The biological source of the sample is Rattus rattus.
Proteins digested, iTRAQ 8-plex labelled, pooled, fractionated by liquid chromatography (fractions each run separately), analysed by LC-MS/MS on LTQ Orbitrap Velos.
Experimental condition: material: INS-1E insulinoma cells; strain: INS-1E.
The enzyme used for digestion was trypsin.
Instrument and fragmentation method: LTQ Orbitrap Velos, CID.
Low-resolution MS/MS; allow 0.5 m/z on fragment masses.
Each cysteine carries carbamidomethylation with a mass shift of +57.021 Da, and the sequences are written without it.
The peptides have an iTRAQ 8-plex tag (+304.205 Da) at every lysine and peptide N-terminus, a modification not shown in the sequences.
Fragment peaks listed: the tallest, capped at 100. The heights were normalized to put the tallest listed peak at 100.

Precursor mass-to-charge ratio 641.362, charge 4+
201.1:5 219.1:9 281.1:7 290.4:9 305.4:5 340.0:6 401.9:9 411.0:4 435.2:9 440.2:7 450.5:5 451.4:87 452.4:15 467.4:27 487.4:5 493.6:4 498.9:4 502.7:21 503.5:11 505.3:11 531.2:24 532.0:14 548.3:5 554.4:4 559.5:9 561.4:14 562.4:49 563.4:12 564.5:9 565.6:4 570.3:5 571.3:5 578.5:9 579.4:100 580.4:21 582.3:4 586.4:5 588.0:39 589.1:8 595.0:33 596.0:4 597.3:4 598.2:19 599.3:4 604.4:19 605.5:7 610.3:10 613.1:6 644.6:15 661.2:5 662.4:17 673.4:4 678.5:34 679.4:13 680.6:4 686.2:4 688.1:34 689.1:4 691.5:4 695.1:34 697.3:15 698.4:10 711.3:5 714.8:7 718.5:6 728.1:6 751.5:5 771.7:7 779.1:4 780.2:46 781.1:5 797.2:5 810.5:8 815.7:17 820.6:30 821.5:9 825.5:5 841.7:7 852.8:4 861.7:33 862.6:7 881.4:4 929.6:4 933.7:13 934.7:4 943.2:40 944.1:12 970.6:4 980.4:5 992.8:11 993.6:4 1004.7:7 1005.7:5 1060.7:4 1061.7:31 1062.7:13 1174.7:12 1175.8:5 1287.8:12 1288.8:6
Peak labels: {"290.4": "y2(2+)", "451.4": "y1", "452.4": "y1+i", "467.4": "b6(2+)", "487.4": "b2-18", "505.3": "b2", "559.5": "y6(2+)", "561.4": "y2-18", "562.4": "y2-17", "563.4": "y2-17+i", "579.4": "y2", "580.4": "y2+i", "586.4": "b3-18", "588.0": "b9(2+)", "595.0": "y7(2+)", "604.4": "b3", "605.5": "b3+i", "644.6": "b10(2+)", "678.5": "y3", "679.4": "y3+i", "688.1": "b11(2+)", "691.5": "b4", "695.1": "y9(2+)", "751.5": "y10(2+)", "780.2": "y11(2+)", "815.7": "y12(2+)", "820.6": "b5", "821.5": "b5+i", "841.7": "y4", "861.7": "b14(2+)", "933.7": "b6", "934.7": "b6+i", "943.2": "b15(2+)", "970.6": "y5", "992.8": "b16(2+)", "1004.7": "b7", "1005.7": "b7+i", "1061.7": "b8", "1062.7": "b8+i", "1174.7": "b9", "1175.8": "b9+i", "1287.8": "b10", "1288.8": "b10+i"}
Peptide candidates:
- SIVSELAGLLSAM[Oxidation]EYVQK | 0.99
Modifications: oxidation on M13
Elemental formula: C100[13C]14H192N26[15N]2O35S
Monoisotopic mass: 2561.4236 Da
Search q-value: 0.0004
Source protein: Signal transducer and activator of transcription 3 (Stat3, P52631)
Location: 216-233
Residues the ladder does not order: S1-I2